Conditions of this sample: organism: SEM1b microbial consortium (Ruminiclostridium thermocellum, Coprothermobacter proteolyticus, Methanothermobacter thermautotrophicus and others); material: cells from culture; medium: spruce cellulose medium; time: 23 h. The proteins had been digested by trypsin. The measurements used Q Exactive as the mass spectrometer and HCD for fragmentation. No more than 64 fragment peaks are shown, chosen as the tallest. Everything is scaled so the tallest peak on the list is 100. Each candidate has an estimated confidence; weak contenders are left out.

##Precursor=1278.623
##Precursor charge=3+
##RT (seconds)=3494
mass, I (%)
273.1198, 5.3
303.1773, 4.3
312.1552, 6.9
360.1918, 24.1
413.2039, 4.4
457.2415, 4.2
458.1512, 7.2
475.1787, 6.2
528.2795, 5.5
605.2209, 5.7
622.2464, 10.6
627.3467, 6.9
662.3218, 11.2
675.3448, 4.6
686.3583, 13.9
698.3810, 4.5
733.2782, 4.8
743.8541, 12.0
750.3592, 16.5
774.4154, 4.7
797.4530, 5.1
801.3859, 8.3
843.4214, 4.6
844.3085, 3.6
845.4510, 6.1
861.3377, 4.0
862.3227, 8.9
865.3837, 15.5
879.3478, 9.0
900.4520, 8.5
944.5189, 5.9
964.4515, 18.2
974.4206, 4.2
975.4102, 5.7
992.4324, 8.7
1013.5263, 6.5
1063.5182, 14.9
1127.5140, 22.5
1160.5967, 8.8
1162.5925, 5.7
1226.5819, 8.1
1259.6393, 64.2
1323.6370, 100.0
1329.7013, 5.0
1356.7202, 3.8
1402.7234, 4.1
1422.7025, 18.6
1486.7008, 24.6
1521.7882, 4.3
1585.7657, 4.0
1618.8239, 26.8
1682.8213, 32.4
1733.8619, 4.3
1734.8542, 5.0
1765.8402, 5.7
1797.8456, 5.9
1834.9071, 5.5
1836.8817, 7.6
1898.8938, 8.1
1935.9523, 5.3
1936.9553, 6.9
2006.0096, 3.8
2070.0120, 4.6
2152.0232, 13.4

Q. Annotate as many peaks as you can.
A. 303.1773 -> y3+ | 750.3592 -> y7+ | 865.3837 -> y8+ | 964.4515 -> y9+ | 1127.5140 -> y10+ | 1226.5819 -> y11+ | 1323.6370 -> y12+ | 662.3218 -> y12++ | 1486.7008 -> y13+ | 743.8541 -> y13++ | 1585.7657 -> y14+ | 1682.8213 -> y15+ | 1797.8456 -> y16+ | 1898.8938 -> y17+ | 475.1787 -> b5+ | 622.2464 -> b6+ | 879.3478 -> b8+ | 992.4324 -> b9+ | 1765.8402 -> b16+ | 1836.8817 -> b17+ | 1935.9523 -> b18+ | 2152.0232 -> b20+ | 686.3583 -> y7-CH4SO+ | 801.3859 -> y8-CH4SO+ | 900.4520 -> y9-CH4SO+ | 1063.5182 -> y10-CH4SO+ | 1162.5925 -> y11-CH4SO+ | 1259.6393 -> y12-CH4SO+ | 1422.7025 -> y13-CH4SO+ | 1618.8239 -> y15-CH4SO+ | 1834.9071 -> y17-CH4SO+ | 458.1512 -> b5-NH3+ | 605.2209 -> b6-NH3+ | 733.2782 -> b7-NH3+ | 861.3377 -> b8-H2O+ | 862.3227 -> b8-NH3+ | 974.4206 -> b9-H2O+ | 975.4102 -> b9-NH3+ | 273.1198 -> internal TGN | 312.1552 -> internal DPV | 360.1918 -> internal PVY | 413.2039 -> internal VTDP | 457.2415 -> internal DNKV | 1936.9553 -> b18+ M+1

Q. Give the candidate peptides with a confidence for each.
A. SDTGNFQEIFGLDNKVAVTDPVYPVYVDSNVM(ox)AGR (99%)

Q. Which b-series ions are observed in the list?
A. b5, b6, b8, b9, b16, b17, b18 and b20.

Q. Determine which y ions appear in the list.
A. y3, y7, y8, y9, y10, y11, y12, y13, y14, y15, y16 and y17.

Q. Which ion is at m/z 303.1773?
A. Assignment for m/z 303.1773: y3+, i.e. the last 3 residues (AGR), charge 1+.

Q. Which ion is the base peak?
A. Identity of m/z 1323.6370: y12+ - the last 12 residues (PVYVDSNVMAGR), charge 1+.